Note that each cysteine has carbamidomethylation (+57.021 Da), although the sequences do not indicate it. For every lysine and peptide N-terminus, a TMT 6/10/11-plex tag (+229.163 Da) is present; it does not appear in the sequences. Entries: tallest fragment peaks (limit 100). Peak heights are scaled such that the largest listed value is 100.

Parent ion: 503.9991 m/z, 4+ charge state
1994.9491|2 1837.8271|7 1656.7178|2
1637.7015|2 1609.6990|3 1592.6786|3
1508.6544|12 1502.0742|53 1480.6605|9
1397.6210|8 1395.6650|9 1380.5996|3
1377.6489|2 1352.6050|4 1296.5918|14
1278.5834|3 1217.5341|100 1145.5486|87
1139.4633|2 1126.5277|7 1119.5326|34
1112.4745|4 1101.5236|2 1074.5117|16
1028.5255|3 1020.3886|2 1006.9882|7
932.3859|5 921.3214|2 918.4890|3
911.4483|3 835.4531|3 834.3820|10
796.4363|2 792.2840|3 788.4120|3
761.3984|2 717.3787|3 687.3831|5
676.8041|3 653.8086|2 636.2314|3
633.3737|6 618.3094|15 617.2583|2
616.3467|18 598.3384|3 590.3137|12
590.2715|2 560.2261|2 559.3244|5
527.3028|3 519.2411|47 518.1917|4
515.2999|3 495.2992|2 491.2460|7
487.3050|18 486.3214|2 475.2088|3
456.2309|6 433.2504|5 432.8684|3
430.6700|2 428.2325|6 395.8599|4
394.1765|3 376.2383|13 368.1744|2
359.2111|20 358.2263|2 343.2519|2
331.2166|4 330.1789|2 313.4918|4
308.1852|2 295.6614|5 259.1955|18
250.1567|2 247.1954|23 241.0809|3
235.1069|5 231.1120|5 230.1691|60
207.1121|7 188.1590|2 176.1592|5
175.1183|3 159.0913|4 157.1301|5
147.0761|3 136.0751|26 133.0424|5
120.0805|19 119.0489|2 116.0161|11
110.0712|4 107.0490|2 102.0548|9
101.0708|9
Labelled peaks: 633.3737 [y3 +QEK]; 796.4363 [y4 +Y]; 475.2088 [y5++ +D[+37.9469]]; 1112.4745 [y6 +Y]; 1296.5918 [y8 +AL]; 1395.6650 [y9 +V]; 359.2111 [b1 +E]; 519.2411 [b2 +C]; 618.3094 [b3 +V]; 717.3787 [b4 +V]; 788.4120 [b5 +A]; 1217.5341 [b8 +LYD[+37.9469]]; 1380.5996 [b9 +Y]; 1508.6544 [b10 +Q]; 1637.7015 [b11 +E]; 487.3050 [y2-H2O]; 616.3467 [y3-NH3]; 308.1852 [y3-H2O++]; 932.3859 [y5-NH3]; 1278.5834 [y8-H2O]; 1377.6489 [y9-H2O]; 331.2166 [a1]; 491.2460 [a2]; 590.3137 [a3]; 1352.6050 [a9]; 1480.6605 [a10]; 1609.6990 [a11]; 1006.9882 [prec++]; 101.0708 [imm Q]; 102.0548 [imm E]; 133.0424 [imm C(cam)]; 136.0751 [imm Y]; 230.1691 [tag ion]
ID: ECVVALYDYQEK with a calcium ion in place of two protons (+37.947 Da); the site is not settled, probability 0.90
Protein: SH3 domain-containing protein (NEMVEDRAFT_v1g9379, A7T9E3)
Position in protein: 6-17
Taxon: Nematostella vectensis

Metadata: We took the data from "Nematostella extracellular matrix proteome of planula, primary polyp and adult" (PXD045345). The origin of the sample is Nematostella vectensis. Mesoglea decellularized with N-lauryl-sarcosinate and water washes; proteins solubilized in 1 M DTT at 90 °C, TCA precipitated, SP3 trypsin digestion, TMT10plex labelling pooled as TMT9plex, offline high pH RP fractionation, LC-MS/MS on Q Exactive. Sample details: material: decellularized mesoglea (extracellular matrix). Digestion: trypsin. The peptides were measured on Q Exactive.